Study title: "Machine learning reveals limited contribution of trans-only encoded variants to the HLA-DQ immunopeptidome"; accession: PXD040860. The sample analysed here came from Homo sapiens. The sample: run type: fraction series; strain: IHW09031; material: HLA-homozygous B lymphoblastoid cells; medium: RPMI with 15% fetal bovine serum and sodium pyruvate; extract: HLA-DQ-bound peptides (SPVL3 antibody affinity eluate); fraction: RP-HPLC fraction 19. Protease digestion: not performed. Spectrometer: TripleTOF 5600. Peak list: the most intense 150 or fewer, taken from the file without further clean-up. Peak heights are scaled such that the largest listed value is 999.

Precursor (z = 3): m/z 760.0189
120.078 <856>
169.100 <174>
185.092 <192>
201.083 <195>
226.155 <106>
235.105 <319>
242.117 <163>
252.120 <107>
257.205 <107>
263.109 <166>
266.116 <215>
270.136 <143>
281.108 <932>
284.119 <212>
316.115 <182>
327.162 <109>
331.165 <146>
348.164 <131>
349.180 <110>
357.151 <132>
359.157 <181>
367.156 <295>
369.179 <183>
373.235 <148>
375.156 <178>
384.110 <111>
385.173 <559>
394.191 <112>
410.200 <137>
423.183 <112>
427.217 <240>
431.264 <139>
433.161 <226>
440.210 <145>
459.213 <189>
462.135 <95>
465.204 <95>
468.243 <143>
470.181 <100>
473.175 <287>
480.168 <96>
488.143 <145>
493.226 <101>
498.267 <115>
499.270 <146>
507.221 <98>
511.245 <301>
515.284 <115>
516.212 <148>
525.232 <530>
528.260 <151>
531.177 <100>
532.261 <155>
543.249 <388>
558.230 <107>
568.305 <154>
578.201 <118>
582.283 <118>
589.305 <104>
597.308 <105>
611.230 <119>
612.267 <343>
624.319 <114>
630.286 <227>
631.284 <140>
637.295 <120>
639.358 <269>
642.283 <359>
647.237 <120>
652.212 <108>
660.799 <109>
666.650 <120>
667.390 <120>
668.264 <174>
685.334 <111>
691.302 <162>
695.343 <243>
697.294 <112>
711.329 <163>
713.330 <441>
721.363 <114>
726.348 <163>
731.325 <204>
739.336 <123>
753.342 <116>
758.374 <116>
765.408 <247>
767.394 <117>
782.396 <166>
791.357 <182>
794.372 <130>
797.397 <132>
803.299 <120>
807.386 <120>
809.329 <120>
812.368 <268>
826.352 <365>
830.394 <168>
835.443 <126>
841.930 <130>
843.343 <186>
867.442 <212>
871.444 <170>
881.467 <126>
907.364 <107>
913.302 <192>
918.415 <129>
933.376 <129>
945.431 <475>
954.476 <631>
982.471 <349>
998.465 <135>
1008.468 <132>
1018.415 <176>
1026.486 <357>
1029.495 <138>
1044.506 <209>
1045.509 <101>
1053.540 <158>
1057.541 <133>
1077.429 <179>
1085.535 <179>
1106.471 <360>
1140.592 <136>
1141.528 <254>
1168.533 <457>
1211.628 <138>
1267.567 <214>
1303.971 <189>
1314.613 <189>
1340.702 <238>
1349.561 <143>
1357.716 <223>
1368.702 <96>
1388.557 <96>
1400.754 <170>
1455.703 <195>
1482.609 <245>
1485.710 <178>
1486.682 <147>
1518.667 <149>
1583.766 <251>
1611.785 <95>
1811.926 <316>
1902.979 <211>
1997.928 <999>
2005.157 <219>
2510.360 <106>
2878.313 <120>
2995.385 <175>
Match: DPATSASTVDVKPSPSAAEADFD
Assignment confidence: secure, 99%
Mods: none | Molecular formula: C96H148N24O40 | Theoretical neutral mass: 2277.0285 Da | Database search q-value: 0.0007 | Protein match: Tax1-binding protein 1 (TAX1BP1, Q86VP1) | Position in protein: 495-517 | Species: Homo sapiens
Marked peaks: 281.108 y(2), 1106.471 y(11), 284.119 b(3), 385.173 b(4), 543.249 b(6), 630.286 b(7), 731.325 b(8), 830.394 b(9), 945.431 b(10), 1044.506 b(11), 1611.785 b(17), 841.930 b(18)²⁺, 1811.926 b(19), 1997.928 b(21), 263.109 y(2)-H2O, 578.201 y(5)-H2O, 266.116 b(3)-H2O, 367.156 b(4)-H2O, 525.232 b(6)-H2O, 612.267 b(7)-H2O, 713.330 b(8)-H2O, 812.368 b(9)-H2O, 1026.486 b(11)-H2O, 797.397 b(17)-H2O²⁺, 185.092 a(2), 316.115 int EAD, 331.165 int ATSA, 359.157 int SAAE, 369.179 int PSPS, 440.210 int PSPSA, 120.078 F immonium, 631.284 b(7) isotope, 1045.509 b(11) isotope